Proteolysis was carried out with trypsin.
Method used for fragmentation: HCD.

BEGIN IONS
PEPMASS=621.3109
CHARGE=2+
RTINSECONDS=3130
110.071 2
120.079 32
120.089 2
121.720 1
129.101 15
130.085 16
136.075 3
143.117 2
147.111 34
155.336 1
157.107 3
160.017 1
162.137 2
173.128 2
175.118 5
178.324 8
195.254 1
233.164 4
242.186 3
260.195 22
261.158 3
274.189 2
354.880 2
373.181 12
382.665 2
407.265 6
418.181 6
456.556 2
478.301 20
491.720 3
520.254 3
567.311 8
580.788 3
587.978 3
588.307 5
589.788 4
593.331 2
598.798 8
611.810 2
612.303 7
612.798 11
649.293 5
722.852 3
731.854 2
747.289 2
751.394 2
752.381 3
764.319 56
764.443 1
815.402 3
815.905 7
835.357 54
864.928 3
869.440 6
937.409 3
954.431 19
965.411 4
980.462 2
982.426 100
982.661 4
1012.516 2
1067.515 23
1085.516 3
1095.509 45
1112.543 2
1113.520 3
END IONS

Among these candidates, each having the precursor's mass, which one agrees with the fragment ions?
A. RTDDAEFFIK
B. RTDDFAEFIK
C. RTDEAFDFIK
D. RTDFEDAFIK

The answer is RTDFEDAFIK, option D. b and y ions with a match: 11 for A, 11 for B, 11 for C and 17 for D.

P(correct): 0.99
Ions assigned: 147.111 y1 | 260.195 y2 | 407.265 y3 | 478.301 y4 | 593.331 y5 | 869.440 y7 | 1085.516 y9 | 373.181 b3 | 520.254 b4 | 649.293 b5 | 764.319 b6 | 382.665 b6^2+ | 835.357 b7 | 418.181 b7^2+ | 982.426 b8 | 491.720 b8^2+ | 1095.509 b9 | 129.101 y1-H2O | 130.085 y1-NH3 | 242.186 y2-H2O | 1067.515 y9-H2O | 747.289 b6-NH3 | 965.411 b8-NH3 | 954.431 a8 | 612.303 prec-H2O^2+ | 612.798 prec-NH3^2+ | 233.164 int FI-CO | 261.158 int FI | 120.079 F immonium